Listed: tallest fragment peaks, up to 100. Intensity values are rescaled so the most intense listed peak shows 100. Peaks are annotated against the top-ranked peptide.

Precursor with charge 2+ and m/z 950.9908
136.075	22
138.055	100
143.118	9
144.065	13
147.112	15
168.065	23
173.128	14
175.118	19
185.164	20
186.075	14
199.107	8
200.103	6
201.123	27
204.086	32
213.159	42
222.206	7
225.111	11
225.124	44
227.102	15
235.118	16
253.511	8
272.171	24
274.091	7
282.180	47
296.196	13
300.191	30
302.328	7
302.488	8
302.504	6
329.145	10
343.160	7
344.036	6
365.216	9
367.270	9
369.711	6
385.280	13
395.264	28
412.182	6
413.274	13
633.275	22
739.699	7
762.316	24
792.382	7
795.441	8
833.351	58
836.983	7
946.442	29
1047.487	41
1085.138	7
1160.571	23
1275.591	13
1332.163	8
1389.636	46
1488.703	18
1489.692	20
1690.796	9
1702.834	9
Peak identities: y1 = 175.118, y2 = 272.171, y5 = 633.275, y6 = 762.316, y7 = 833.351, y8 = 946.442, y9 = 1047.487, y10 = 1160.571, y11 = 1275.591, y12 = 1389.636, y13 = 1488.703, b2 = 213.159, b3 = 300.191, b4 = 413.274, b3-H2O = 282.180, b4-H2O = 395.264, a2 = 185.164, a4 = 385.280, internal LS-CO = 173.128, internal LS = 201.123, internal VND = 329.145, internal NDL = 343.160
Interpretation: VLSIVNDLTIAESNC(cam)PR
Confidence in the match: 0.99
Modified residues: carbamidomethylation on C15
Elemental formula: C80H137N23O28S
Calculated monoisotopic mass: 1899.9724 Da
Error: -2.8 ppm
Backbone bonds with an ion: 13 of 16
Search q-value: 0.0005
Source protein: Collagen alpha-3(VI) chain (COL6A3, P12111)
Protein positions: 2425-2441
Species: Homo sapiens
Neutral mass: 1899.967 Da
Specificity: one end was not made by the enzyme
Stretches of unproven order: V1-L2, S13-C15

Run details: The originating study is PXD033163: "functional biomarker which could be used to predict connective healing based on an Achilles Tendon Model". This one is from Homo sapiens. Sample details: material: Achilles tendon biopsy; clinical group: acute Achilles tendon rupture; method: C18 nanoLC, Q Exactive HF, data-dependent HCD. The digesting enzyme was trypsin. Fragmentation method: HCD.